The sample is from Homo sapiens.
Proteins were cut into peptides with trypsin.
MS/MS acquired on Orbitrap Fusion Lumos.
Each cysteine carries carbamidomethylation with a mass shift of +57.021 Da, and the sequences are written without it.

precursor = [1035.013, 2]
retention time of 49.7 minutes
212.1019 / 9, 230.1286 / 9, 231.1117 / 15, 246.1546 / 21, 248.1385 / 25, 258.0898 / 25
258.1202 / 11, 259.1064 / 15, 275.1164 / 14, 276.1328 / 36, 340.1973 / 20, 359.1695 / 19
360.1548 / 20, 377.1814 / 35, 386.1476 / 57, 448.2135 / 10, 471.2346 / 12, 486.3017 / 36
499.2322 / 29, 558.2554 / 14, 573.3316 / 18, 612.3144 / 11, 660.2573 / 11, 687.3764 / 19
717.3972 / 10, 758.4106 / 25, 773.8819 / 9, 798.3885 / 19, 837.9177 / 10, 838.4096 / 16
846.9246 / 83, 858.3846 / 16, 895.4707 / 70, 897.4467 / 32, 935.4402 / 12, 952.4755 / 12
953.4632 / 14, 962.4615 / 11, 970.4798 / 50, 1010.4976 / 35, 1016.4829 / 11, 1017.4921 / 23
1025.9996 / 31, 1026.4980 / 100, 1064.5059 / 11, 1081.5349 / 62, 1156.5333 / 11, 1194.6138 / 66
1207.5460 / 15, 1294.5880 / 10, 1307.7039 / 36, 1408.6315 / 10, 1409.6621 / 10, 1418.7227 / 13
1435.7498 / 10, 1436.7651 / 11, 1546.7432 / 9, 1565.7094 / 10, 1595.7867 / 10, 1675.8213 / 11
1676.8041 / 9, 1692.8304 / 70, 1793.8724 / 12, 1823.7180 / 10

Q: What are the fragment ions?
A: {"int PN": 212.10, "a(2)": 248.14, "int PC": 258.09, "b(2)-H2O": 258.12, "b(2)-NH3": 259.11, "b(2)": 276.13, "int PNK": 340.20, "b(3)-H2O": 359.17, "b(3)-NH3": 360.15, "b(3)": 377.18, "int PCQ": 386.15, "y(4)": 486.30, "int PCQL": 499.23, "y(5)": 573.33, "int PCQLL": 612.31, "y(6)": 687.38, "y(7)": 758.41, "y(14)++": 798.39, "y(15)-H2O++": 837.92, "y(15)-NH3++": 838.41, "y(15)++": 846.92, "b(7)-NH3": 858.38, "y(8)": 895.47, "y(16)++": 897.45, "y(17)-NH3++": 962.46, "b(8)-H2O": 970.48, "y(9)": 1010.50, "prec-H2O++": 1026.00, "prec-NH3++": 1026.50, "y(10)-NH3": 1064.51, "y(10)": 1081.53, "b(10)-H2O": 1156.53, "y(11)": 1194.61, "b(11)-NH3": 1294.59, "y(12)": 1307.70, "y(13)-NH3": 1418.72, "y(13)": 1435.75, "y(13) 13C": 1436.77, "b(14)-H2O": 1565.71, "y(14)": 1595.79, "y(15)-NH3": 1675.82, "y(15)": 1692.83, "y(16)": 1793.87}

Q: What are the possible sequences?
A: QFTPCQLLADHANSPNKK
Confidence in the match: 99%

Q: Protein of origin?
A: Trifunctional enzyme subunit alpha, mitochondrial (HADHA, P40939), residues 743 to 760.

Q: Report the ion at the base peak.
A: At m/z 1026.4980: prec-NH3++, corresponding to the whole peptide after loss of ammonia.